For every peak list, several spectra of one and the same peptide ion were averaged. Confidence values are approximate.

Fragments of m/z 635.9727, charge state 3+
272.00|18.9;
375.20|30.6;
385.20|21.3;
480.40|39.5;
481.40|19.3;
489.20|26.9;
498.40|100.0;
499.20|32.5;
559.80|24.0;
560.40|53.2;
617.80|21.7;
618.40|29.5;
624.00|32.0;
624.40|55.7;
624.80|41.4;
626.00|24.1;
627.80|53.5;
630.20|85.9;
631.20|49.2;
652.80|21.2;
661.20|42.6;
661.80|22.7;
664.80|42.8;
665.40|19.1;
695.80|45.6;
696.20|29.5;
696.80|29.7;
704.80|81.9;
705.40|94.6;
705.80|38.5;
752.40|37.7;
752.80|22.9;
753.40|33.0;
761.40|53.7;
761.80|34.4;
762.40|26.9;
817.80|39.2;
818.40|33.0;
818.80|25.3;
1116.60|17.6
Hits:
1. GTILISSEEGETEANNNK - 0.99
Chemical formula: C77H128N22O34
Intensity explained: 41%
Order taken from the database: G1-I3, E8-E11, T12-E13, N16-K18
Peak annotations: y3 375.20, b4 385.20, y4 489.20, b5 498.40, b5 isotope 499.20, y5 560.40, y11++ 617.80, prec-H2O+++ 630.20, y12++ 661.20, y13++ 704.80, y14-H2O++ or y14-NH3++ 752.80, y14++ 761.40, y15++ 817.80, b11 1116.60

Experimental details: Biological source: Danio rerio. Peptide fragmentation: CID. The fragment scans are low resolution (about ±0.5 m/z).